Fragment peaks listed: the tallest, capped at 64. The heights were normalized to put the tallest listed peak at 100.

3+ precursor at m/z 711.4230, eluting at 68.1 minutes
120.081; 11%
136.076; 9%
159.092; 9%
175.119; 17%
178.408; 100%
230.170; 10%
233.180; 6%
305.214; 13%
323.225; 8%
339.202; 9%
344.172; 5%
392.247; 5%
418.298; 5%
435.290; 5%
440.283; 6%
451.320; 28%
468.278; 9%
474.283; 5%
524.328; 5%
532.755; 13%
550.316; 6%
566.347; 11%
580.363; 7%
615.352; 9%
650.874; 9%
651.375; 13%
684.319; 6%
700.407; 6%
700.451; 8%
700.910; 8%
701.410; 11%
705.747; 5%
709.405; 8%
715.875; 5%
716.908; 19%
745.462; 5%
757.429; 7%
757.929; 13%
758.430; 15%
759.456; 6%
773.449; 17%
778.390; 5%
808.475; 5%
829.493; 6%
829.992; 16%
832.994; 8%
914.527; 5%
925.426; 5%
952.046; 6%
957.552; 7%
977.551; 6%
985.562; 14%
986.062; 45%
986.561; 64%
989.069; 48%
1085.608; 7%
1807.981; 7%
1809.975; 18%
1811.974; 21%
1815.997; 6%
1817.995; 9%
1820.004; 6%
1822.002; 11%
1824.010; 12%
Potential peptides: {"[TMTpro]-YFK[TMTpro]QQEIILWR": "99%"}
Elemental formula: C90[13C]14H160N20[15N]4O23; Monoisotopic mass: 2131.2439 Da; Mass error: +1.5 ppm; Share of listed intensity explained: 24%; Bonds covered: 9 of 10; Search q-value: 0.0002; Protein: Vacuolar protein sorting-associated protein 26A (VPS26A, O75436); Residues: 286-296; Organism: Homo sapiens; Neutral mass: 2131.247 Da; Residues the ladder does not order: L9-W10
Marked peaks: immonium F (120.081); immonium Y (136.076); immonium W (159.092); y1 (175.119); intact tag (305.214); y2-NH3 (344.172); a1 (440.283); b1 (468.278); y3 (474.283); b3 2+ (524.328); b2 (615.352); y5 (700.451); prec-NH3 3+ (705.747); b6 2+ (716.908); y9 2+ (759.456); b7 2+ (773.449); y6 (829.493); b8 2+ (829.992); y10 2+ (832.994); y7 (957.552); y8 (1085.608)

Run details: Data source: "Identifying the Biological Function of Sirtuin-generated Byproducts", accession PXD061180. The biological source of the sample is Homo sapiens. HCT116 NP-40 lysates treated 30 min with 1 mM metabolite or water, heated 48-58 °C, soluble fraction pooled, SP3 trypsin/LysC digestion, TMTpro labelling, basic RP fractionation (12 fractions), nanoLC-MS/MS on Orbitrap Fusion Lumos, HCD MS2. Sample details: strain: HCT116; material: cell lysate; extract: soluble fraction after 48-58 °C heat gradient; multiplexed treatments: water control, O-acetyl-ADP-ribose, ADP-ribose, nicotinamide, NAD, AMP (1 mM each). Cleavage enzyme: trypsin. How were the spectra acquired? On Orbitrap Fusion Lumos, using HCD.